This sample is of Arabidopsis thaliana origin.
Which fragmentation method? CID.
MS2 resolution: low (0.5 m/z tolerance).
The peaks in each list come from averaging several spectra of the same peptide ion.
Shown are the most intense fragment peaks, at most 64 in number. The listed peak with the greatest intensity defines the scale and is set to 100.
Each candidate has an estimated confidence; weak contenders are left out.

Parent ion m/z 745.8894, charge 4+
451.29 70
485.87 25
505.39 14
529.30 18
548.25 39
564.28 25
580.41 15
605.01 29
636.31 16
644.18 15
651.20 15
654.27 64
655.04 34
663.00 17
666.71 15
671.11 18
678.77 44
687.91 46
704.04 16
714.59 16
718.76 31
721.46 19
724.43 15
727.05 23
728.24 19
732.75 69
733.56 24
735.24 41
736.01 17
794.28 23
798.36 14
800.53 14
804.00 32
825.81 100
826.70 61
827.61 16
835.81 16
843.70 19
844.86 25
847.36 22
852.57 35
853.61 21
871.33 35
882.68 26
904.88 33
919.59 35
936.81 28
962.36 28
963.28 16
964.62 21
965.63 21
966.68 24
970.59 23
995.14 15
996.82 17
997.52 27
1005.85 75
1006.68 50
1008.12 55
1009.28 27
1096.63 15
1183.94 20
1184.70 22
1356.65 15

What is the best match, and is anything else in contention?
(itraq8)-QFSGFVSDDSIGEQAAALDSSLK(itraq8)
Confidence in the match: 99%

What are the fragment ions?
451.29 y1+
564.28 y2+
580.41 b2+
718.76 y11++
721.46 y4-NH3+
724.43 b4+
804.00 y13++
847.36 y14++
871.33 b5+
904.88 y15++
936.81 b15++
962.36 y16++
966.68 y6+
970.59 b6+
1005.85 y17++
1008.12 b17++
1356.65 b10-H2O+

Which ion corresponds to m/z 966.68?
That peak, m/z 966.68, is y6+: the last 6 residues (LDSSLK), charge 1+.